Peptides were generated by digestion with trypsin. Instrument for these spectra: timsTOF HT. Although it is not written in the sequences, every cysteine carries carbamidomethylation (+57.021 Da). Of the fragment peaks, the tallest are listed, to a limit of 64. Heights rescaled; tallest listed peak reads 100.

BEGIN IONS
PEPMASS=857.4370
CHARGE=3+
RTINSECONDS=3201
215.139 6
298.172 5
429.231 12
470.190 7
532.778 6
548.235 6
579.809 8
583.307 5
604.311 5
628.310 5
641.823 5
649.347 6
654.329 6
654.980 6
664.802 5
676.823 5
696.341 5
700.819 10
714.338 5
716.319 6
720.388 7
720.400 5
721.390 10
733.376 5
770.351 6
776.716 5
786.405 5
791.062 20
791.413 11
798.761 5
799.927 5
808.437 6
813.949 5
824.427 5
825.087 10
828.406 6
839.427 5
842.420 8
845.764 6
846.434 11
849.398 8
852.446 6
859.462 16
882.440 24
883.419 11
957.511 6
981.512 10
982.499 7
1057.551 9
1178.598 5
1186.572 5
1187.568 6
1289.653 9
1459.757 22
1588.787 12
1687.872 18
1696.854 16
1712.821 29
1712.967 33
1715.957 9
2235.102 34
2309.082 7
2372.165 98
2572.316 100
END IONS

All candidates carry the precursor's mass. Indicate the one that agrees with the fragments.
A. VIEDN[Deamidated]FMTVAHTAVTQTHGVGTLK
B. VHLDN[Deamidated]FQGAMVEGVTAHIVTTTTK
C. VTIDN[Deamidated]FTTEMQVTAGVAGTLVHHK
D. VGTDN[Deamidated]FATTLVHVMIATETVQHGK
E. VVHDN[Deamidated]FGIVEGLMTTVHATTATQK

VVHDN[Deamidated]FGIVEGLMTTVHATTATQK, listed as E. Matched b and y ions per candidate: 1 for A, 0 for B, 2 for C, 0 for D and 15 for E.

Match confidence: 0.90
Peak assignments: y6 at 649.347, y7 at 720.388, y8^2 at 429.231, y10 at 1057.551, y11^2 at 579.809, y12 at 1289.653, y14 at 1459.757, y15 at 1588.787, y16 at 1687.872, y21 at 2235.102, y22 at 2372.165, y22^2 at 1186.572, b7 at 770.351, b8 at 883.419, b9 at 982.499, y8-H2O at 839.427, y14-H2O^2 at 721.390, y15-NH3^2 at 786.405, b16-NH3 at 1696.854